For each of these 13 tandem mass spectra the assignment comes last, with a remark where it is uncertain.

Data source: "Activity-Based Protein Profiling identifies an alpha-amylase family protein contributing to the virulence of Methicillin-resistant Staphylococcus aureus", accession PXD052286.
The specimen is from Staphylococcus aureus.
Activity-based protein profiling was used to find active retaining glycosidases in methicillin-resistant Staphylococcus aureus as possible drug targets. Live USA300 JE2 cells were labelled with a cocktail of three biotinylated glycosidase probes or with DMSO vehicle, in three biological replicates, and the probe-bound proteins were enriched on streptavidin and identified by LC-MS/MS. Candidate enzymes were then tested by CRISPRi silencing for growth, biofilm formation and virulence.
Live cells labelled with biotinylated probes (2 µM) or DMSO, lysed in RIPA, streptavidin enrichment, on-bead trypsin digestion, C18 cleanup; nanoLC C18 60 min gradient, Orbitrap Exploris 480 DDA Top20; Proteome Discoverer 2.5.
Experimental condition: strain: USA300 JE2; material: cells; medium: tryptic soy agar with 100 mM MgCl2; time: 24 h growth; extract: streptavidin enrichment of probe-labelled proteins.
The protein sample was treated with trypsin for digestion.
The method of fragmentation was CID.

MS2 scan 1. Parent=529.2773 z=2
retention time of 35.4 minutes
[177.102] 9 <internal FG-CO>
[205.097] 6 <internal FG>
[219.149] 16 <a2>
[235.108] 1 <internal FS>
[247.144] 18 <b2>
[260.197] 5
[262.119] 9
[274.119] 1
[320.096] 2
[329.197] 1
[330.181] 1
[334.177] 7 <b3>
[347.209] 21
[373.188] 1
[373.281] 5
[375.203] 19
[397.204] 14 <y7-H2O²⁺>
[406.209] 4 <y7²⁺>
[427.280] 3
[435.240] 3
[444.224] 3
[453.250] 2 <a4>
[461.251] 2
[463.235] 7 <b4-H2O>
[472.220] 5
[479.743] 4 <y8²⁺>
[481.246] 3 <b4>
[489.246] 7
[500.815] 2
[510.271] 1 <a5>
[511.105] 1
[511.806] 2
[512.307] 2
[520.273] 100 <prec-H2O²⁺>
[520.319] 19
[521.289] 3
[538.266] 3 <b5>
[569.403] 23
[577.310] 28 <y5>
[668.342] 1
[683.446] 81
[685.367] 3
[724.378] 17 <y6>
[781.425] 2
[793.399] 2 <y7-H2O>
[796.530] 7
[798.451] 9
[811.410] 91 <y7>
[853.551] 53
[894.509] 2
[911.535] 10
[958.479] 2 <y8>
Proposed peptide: VFSFGPTFR, probability 99%

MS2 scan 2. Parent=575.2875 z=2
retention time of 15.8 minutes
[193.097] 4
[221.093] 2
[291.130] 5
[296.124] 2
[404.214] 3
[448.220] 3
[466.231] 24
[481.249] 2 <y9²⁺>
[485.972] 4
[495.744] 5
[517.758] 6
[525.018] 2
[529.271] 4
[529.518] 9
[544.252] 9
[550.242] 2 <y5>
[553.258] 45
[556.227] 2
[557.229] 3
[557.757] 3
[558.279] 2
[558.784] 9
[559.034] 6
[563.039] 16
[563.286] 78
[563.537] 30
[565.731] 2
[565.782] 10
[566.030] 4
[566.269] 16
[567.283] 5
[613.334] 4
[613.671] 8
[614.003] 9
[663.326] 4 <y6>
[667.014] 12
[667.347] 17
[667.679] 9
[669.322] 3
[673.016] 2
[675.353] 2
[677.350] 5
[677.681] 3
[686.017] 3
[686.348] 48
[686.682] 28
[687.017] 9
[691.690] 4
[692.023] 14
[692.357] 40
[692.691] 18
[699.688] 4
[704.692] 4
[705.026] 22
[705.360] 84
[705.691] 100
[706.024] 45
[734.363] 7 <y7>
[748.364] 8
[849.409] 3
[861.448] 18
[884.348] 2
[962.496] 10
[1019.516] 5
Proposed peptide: STNIAINGM(ox)GR, probability 90%

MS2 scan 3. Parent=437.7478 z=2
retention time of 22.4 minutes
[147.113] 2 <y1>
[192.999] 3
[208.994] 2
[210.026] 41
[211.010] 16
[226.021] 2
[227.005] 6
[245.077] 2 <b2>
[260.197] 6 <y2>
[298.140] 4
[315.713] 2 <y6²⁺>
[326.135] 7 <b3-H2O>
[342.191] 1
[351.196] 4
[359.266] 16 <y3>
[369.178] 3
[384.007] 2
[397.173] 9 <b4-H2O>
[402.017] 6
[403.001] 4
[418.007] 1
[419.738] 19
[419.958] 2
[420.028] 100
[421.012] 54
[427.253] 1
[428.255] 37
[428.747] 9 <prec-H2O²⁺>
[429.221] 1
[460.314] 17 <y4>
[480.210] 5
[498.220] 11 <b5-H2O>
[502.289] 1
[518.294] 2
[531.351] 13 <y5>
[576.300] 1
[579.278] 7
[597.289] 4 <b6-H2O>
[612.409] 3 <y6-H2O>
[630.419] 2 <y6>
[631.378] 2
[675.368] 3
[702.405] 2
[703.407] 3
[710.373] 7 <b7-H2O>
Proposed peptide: EDVATVLK, probability 50%; alternatively EDVATVIK, probability 50%
These differ only by I and L, which have the same mass.

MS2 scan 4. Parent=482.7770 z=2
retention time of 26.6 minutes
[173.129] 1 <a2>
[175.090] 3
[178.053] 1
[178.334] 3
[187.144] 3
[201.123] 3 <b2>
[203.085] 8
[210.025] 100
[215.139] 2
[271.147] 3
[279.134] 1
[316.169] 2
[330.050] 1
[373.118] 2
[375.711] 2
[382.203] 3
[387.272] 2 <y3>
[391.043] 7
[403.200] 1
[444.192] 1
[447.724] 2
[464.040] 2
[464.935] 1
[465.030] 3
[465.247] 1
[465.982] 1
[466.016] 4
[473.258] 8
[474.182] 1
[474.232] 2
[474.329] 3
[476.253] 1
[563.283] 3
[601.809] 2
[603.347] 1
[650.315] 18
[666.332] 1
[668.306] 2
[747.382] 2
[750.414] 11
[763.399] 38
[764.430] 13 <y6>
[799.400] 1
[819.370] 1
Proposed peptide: TVDYVIVR, probability 75%; alternatively something unlisted, probability 25%

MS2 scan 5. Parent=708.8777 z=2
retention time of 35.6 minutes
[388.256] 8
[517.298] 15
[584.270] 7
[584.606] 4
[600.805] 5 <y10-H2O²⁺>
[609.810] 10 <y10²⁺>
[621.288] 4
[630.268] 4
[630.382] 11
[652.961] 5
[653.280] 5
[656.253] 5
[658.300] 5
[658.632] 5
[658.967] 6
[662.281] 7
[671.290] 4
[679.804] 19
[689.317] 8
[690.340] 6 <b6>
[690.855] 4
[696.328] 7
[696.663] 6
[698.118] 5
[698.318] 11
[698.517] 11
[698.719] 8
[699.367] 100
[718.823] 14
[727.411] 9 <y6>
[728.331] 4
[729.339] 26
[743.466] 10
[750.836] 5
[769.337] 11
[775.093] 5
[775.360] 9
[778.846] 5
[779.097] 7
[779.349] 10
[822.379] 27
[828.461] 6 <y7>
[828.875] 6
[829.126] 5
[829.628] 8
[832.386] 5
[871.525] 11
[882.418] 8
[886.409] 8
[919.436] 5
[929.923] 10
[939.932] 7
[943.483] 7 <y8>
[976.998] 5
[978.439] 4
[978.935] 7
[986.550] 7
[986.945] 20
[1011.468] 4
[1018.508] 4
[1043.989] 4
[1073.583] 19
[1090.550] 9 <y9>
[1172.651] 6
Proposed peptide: VVQFDTPDNILR, probability 90%
Probably co-isolated: QDVSDQLLELGAK/2 at m/z 708.37, with y4 (388.26), y5 (517.30), y6 (630.38), y7 (743.47), y8 (871.53), y9 (986.55), y10 (1073.58), y11 (1172.65)

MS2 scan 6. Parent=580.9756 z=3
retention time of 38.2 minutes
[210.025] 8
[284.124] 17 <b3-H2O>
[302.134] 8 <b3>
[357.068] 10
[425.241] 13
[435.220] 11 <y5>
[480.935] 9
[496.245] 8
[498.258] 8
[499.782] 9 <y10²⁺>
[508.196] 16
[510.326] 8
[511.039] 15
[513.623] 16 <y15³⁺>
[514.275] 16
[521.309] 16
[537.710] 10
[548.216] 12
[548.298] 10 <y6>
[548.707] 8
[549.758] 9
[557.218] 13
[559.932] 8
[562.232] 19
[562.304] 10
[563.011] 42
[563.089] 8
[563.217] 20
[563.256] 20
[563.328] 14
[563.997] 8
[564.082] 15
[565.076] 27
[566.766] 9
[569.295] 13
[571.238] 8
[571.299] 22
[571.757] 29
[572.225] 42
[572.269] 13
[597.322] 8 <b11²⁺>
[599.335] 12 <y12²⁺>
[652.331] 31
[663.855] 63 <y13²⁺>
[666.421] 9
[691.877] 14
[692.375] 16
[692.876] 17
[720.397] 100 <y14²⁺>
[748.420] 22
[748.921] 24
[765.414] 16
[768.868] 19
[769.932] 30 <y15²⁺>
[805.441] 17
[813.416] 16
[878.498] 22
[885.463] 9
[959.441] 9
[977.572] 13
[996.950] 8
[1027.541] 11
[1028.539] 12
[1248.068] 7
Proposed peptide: DSVLEQASLHLLSSGGK, probability 90%

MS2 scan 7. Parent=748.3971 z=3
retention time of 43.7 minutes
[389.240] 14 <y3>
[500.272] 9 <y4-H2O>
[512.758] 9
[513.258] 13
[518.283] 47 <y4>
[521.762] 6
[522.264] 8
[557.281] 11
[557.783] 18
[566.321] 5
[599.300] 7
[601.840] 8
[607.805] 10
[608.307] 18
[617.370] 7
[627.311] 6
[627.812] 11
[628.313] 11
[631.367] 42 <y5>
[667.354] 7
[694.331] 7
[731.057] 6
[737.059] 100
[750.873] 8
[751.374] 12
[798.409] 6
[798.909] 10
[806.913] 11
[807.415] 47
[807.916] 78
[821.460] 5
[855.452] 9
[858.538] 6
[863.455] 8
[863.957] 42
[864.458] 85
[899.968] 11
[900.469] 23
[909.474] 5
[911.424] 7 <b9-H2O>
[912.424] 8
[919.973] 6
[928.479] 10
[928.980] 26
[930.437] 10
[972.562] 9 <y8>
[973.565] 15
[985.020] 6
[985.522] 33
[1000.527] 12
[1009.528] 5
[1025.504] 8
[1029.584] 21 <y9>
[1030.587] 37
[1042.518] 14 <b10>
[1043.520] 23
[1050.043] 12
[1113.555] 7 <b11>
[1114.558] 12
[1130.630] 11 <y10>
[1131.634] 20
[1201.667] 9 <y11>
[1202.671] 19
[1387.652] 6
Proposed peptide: QVTVNNGDTIATGDLLIEIEK, probability 90%

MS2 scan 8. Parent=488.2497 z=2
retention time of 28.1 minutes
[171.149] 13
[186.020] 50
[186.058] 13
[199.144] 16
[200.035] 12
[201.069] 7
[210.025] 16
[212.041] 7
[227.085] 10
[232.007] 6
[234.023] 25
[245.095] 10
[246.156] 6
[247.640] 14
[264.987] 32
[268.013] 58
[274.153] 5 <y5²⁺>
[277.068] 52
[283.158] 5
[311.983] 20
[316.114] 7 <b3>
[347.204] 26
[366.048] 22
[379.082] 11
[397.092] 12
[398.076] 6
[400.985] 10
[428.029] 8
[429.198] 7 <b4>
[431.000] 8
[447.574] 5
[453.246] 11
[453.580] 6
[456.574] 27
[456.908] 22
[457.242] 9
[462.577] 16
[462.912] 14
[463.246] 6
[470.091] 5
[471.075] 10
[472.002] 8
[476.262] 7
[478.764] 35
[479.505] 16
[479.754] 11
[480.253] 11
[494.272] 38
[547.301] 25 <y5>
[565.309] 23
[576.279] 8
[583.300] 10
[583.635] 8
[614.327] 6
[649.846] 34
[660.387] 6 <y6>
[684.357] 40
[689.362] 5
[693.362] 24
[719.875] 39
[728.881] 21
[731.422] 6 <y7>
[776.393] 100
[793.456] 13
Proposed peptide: DEAIMAGIR, probability 90%

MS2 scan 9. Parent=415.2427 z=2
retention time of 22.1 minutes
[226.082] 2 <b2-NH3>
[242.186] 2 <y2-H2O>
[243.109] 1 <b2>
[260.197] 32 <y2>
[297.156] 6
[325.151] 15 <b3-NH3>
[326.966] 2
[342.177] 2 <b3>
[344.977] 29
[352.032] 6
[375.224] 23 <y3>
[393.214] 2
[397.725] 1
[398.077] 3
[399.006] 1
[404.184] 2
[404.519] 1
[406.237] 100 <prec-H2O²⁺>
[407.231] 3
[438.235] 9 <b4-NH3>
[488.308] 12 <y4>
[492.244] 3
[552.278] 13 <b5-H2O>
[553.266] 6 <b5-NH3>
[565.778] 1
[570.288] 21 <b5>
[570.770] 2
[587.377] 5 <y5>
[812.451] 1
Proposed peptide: QNVLDIK, probability 95%

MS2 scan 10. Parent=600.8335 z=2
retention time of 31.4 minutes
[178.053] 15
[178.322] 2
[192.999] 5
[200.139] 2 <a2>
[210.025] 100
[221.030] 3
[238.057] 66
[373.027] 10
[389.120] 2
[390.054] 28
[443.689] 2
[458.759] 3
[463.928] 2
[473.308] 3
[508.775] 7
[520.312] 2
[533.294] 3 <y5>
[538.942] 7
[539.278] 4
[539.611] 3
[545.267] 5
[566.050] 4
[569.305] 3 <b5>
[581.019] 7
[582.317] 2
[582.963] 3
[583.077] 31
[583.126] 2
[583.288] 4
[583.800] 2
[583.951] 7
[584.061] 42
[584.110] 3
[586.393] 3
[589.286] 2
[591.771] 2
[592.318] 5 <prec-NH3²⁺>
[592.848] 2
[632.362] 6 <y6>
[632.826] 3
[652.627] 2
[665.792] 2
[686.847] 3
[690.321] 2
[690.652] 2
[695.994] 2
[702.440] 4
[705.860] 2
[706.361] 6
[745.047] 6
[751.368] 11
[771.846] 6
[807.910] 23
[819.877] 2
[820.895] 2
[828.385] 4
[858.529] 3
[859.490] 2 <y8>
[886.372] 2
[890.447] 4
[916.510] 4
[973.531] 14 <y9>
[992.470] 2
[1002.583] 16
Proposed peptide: NINNIVSAIDK, probability 90%

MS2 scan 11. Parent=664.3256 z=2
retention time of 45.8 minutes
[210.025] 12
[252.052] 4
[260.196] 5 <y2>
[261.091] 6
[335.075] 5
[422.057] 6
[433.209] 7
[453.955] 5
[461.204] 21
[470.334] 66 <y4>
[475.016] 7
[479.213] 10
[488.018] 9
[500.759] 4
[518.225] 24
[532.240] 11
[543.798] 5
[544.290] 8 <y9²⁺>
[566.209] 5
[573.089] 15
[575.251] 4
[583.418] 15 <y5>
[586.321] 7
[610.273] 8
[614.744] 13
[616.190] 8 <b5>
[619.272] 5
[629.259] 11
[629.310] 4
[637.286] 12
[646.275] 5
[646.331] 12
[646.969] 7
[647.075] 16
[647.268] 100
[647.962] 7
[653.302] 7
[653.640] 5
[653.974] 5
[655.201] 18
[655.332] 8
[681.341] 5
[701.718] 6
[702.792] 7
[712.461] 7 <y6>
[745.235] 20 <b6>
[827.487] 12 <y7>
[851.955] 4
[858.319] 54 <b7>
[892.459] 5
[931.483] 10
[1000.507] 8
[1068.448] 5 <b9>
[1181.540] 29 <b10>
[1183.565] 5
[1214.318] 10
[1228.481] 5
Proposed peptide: (pyro)-QEMEDELPIIK, probability 99%

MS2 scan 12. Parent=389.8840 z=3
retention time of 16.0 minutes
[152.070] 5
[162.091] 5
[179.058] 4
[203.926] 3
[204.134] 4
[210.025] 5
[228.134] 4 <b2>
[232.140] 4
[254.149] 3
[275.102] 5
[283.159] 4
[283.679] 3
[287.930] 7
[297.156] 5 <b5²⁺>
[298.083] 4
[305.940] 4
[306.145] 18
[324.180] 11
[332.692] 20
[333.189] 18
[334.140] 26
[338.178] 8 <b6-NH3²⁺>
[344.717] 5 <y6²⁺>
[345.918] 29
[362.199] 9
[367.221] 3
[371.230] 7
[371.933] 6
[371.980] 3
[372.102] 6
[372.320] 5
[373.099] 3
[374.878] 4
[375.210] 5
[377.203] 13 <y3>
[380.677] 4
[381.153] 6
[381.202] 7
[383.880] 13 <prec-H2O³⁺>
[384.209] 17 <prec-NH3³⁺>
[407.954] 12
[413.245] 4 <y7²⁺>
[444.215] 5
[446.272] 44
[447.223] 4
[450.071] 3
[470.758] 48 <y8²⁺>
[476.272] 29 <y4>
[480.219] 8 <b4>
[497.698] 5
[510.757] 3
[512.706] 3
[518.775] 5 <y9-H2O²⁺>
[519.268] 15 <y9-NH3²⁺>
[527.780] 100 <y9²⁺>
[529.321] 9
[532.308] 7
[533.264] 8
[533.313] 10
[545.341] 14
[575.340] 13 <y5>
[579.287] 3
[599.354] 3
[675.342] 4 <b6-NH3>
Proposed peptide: LNDHIVVTEK, probability 99%

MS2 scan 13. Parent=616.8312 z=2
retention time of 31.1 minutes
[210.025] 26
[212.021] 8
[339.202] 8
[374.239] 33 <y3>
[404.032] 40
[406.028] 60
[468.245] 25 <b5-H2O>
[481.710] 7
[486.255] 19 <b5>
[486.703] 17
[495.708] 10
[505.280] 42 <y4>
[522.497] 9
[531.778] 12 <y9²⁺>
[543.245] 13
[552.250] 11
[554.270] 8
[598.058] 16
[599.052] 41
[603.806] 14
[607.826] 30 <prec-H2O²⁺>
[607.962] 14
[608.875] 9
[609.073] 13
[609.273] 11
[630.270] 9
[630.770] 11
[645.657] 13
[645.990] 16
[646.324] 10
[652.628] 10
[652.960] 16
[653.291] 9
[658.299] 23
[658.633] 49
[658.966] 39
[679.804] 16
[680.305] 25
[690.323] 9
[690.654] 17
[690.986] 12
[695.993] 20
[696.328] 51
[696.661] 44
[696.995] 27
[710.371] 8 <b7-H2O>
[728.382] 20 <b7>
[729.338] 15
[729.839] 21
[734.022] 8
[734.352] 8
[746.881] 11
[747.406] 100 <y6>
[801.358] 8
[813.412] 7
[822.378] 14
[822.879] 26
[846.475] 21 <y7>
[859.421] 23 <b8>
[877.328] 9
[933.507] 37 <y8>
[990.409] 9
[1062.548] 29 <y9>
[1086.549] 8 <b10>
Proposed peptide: VAESVELMNLK, probability 99%